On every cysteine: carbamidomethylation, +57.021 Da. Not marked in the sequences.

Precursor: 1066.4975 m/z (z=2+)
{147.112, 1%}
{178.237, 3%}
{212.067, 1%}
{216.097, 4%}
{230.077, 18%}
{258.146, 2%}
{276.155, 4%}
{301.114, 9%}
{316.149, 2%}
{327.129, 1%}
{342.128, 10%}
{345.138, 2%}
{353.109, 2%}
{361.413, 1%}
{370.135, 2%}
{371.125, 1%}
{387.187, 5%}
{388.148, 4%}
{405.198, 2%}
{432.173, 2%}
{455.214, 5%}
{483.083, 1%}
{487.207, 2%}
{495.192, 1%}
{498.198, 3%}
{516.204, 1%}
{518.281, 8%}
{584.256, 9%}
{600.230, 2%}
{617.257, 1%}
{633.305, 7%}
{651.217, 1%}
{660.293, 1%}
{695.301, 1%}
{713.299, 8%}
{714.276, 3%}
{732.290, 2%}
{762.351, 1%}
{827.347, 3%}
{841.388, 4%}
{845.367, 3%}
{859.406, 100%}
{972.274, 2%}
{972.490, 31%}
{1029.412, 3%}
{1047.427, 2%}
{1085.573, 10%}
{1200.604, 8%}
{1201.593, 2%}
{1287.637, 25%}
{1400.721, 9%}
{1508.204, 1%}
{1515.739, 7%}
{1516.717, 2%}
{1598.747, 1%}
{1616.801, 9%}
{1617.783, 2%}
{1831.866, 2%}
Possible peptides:
1. DNASQTDLSDILPEDLEEK	secure, 99%
Elemental formula: C88H142N22O39
Monoisotopic mass: 2130.9805 Da
Error: -0.0 ppm
Backbone bonds with an ion: 17 of 18
Measured neutral mass: 2130.980 Da
Order not fixed by the main ion series: D1-N2
What each peak is:
- y1, 147.11
- b2-H2O, 212.07
- SQ internal, 216.10
- b2, 230.08
- y2-H2O, 258.15
- y2, 276.16
- b3, 301.11
- DLS internal, 316.15
- QTD-H2O internal, 327.13
- PED internal, 342.13
- QTD internal, 345.14
- b4-H2O, 370.14
- b4-NH3, 371.13
- y3-H2O, 387.19
- b4, 388.15
- y3, 405.20
- SQTD internal, 432.17
- LPED internal, 455.21
- EDLE internal, 487.21
- b5-H2O, 498.20
- b5, 516.20
- y4, 518.28
- PEDLE internal, 584.26
- b6-NH3, 600.23
- b6, 617.26
- y5, 633.31
- PEDLEE internal, 713.30
- b7-H2O, 714.28
- b7, 732.29
- y6, 762.35
- b8-H2O, 827.35
- y7-H2O, 841.39
- b8, 845.37
- y7, 859.41
- y8, 972.49
- b10-H2O, 1029.41
- b10, 1047.43
- y9, 1085.57
- y10, 1200.60
- y11, 1287.64
- y12, 1400.72
- y13, 1515.74
- y14, 1616.80
- y16, 1831.87

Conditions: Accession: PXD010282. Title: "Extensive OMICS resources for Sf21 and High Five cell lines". The study covers Spodoptera frugiperda and Trichoplusia ni. Sample details: strain: High Five; material: cells; extract: tryptic peptides, high pH reversed-phase prefractionated; method: MaxQuant Andromeda peak list, HCD FTMS. Digestion protease: trypsin. These are deconvoluted peaks, so an ion of higher charge, the precursor included, can appear at its 1+ m/z.